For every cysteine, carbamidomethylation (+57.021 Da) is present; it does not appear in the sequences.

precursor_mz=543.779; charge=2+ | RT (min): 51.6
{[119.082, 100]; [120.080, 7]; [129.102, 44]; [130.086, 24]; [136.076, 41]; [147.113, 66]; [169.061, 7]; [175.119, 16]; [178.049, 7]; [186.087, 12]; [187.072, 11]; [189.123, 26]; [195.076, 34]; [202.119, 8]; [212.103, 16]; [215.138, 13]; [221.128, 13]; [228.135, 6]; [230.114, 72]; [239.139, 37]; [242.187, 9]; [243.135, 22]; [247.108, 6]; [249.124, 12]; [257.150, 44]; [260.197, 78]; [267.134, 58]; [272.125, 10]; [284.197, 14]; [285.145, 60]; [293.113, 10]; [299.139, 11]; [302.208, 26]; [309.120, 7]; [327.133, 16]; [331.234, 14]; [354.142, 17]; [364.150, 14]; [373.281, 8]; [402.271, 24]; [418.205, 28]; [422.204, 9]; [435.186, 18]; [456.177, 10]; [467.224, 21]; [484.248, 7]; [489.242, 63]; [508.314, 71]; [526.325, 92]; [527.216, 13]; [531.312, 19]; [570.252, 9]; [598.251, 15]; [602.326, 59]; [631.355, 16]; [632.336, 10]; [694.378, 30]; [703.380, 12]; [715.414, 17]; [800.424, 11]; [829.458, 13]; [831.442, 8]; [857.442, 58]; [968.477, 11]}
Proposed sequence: EGANLLAGGER (99%)
Modifications: none
Calculated mass: 1085.5465 Da
Backbone bonds with an ion: 7 of 10
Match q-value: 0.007
Source protein: Aldehyde dehydrogenase domain-containing protein (101740694, A0A8R2APB6)
Residues: 350-360
Residues whose order the peaks leave open: E1-G2, G8-E10
Interpreted peaks: b2-H2O 169.061 | y1 175.119 | b2 187.072 | a3 230.114 | b4-H2O 354.142 | y4 418.205 | b5-H2O 467.224 | y5 489.242 | y6 602.326 | y7 715.414 | y8 829.458
Probably co-isolated: TQYYEAAIK (2+), giving y1 147.113 | y2 260.197 | y3 331.234 | y4 402.271 | y5 531.312 | y6 694.378 | y7 857.442

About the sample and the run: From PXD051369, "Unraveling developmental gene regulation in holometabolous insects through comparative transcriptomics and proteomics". Species: Bombyx mori. Recorded for this sample: material: whole animal; time: egg, freshly laid (white); stage: egg. Digestion was done with trypsin. Run on Orbitrap Exploris 480, fragmented with HCD.